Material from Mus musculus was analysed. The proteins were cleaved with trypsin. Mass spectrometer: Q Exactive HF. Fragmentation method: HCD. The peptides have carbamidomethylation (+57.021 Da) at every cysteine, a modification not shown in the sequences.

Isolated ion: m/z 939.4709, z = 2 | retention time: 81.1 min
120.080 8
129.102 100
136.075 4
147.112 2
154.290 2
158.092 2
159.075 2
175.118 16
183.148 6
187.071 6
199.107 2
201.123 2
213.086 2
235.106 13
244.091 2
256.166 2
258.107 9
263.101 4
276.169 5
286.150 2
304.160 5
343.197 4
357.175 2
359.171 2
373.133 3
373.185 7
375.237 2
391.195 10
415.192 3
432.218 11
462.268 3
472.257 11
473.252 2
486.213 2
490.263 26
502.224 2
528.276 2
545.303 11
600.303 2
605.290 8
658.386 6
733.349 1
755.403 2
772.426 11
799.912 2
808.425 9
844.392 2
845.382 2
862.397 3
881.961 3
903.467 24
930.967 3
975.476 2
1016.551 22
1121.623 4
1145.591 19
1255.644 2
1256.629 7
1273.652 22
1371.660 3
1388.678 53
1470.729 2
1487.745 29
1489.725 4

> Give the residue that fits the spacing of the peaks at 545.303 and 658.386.
The residue matching the gap of 113.083 is leucine or isoleucine (L/I), residue mass 113.084.

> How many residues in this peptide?
Residues: 15.

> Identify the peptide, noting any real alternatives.
DFKVDQEIMNIIQER
Confidence in the match: 0.99

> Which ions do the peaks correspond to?
120.080 imm F | 158.092 y1-NH3 | 175.118 y1 | 235.106 a2 | 244.091 int DQ | 258.107 int QE | 263.101 b2 | 276.169 int FK | 286.150 y2-H2O | 304.160 y2 | 343.197 int KVD | 359.171 int IMN | 373.133 int DQE | 373.185 b3-H2O | 375.237 int FKV | 391.195 b3 | 415.192 y3-NH3 | 432.218 y3 | 462.268 a4 | 472.257 b4-H2O | 490.263 b4 | 528.276 y4-NH3 | 545.303 y4 | 605.290 b5 | 658.386 y5 | 733.349 b6 | 755.403 y6-NH3 | 772.426 y6 | 799.912 y13-NH3^2 | 808.425 y13^2 | 862.397 b7 | 881.961 y14^2 | 903.467 y7 | 975.476 b8 | 1016.551 y8 | 1145.591 y9 | 1255.644 y10-H2O | 1256.629 y10-NH3 | 1273.652 y10 | 1371.660 y11-NH3 | 1388.678 y11 | 1470.729 y12-NH3 | 1487.745 y12

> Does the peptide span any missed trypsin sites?
1 left uncut: after K3.

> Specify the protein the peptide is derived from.
NADH dehydrogenase [ubiquinone] 1 beta subcomplex subunit 10 (Ndufb10, Q9DCS9), residues 95 to 109.